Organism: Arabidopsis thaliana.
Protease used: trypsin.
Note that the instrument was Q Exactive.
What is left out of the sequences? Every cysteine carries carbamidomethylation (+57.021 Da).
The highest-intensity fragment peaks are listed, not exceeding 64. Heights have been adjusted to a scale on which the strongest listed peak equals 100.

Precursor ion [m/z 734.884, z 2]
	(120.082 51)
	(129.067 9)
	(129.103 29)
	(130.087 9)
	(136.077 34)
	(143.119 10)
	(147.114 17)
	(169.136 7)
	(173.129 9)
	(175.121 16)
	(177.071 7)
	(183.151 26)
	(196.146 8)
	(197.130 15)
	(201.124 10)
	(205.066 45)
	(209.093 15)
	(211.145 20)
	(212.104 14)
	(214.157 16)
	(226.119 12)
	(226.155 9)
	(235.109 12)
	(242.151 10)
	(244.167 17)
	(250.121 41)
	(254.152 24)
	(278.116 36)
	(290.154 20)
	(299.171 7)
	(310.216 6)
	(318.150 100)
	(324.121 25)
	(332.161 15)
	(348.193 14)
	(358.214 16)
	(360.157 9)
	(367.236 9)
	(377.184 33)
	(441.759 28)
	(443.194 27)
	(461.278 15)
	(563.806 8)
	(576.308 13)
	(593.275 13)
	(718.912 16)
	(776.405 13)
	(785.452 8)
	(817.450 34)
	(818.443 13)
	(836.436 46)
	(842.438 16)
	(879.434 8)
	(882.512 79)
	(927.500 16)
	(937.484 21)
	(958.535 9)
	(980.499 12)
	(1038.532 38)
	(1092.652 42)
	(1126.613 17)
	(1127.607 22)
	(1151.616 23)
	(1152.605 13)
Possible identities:
1. M[Oxidation]GLLTTPYAFNPK - 99%
Modifications: oxidation on M1; Monoisotopic mass: 1467.7432 Da; Share of listed intensity explained: 41%; Cleavages seen: 8 of 12
Fragment assignments: 147.114 y1, 244.167 y2, 358.214 y3, 836.436 y7, 937.484 y8, 1038.532 y9, 1151.616 y10, 205.066 b2, 318.150 b3, 129.103 y1-H2O, 130.087 y1-NH3, 226.155 y2-H2O, 254.152 b3-CH4SO, 367.236 b4-CH4SO, 177.071 a2, 290.154 a3, 332.161 internal-PYA, 593.275 internal-PYAFN, 120.082 imm F, 136.077 imm Y